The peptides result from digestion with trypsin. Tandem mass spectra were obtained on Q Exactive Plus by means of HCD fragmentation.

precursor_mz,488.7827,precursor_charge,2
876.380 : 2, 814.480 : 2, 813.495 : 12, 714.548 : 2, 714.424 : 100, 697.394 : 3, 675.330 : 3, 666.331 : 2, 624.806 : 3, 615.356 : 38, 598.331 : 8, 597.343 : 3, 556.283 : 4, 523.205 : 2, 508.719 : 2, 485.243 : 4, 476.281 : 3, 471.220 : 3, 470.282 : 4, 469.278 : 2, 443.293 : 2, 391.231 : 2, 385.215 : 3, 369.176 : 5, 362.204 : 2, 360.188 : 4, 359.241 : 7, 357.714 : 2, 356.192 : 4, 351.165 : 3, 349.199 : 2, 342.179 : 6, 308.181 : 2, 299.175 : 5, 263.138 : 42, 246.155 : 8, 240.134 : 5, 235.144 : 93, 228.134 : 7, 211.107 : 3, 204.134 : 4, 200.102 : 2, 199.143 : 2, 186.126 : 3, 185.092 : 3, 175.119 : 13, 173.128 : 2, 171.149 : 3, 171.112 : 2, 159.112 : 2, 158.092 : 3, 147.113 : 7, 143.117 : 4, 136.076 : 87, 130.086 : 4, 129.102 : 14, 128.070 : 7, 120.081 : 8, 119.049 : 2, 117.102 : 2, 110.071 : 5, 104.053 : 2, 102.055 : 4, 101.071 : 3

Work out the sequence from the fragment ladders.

The precursor is at m/z 488.7827, its charge is 2+, and its neutral mass is 975.551 Da.

From the C-terminus, the y series, with water plus one proton (19.018) as its origin:
y1 175.119: +156.101 = R
y2 246.155: +71.036 = A
y3 359.241: +113.086 = L/I
y5 615.356: +256.115 = possibly Q + Q
y6 714.424: +99.068 = V
y7 813.495: +99.071 = V
From the last y ion to the whole peptide (MH+): 163.06 = Y

b ladder from the N-terminus, baseline proton = 1.007:
b2 263.138: +262.131 = a gap, perhaps V + Y
b3 362.204: +99.066 = V

These singly charged ions give only part of the sequence: YVV(256.115 Da)LAR. I and L are not distinguished.

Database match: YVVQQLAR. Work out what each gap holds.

QQ accounts for the 256.115 gap (calc. 256.117).
Total: 975.550 Da calculated, 975.551 Da from the precursor.

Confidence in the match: secure, 99%
Assigned peaks: imm Q = 101.071; imm Y = 136.076; y1-NH3 = 158.092; int. VV-CO = 171.149; y1 = 175.119; int. VV = 199.143; int. VQ = 228.134; a2 = 235.144; y2 = 246.155; b2 = 263.138; y5^2+ = 308.181; y6-NH3^2+ = 349.199; int. VQQ = 356.192; y6^2+ = 357.714; y3 = 359.241; b3 = 362.204; int. VQQL = 469.278; y5-NH3 = 598.331; y5 = 615.356; y6-NH3 = 697.394; y6 = 714.424; y7 = 813.495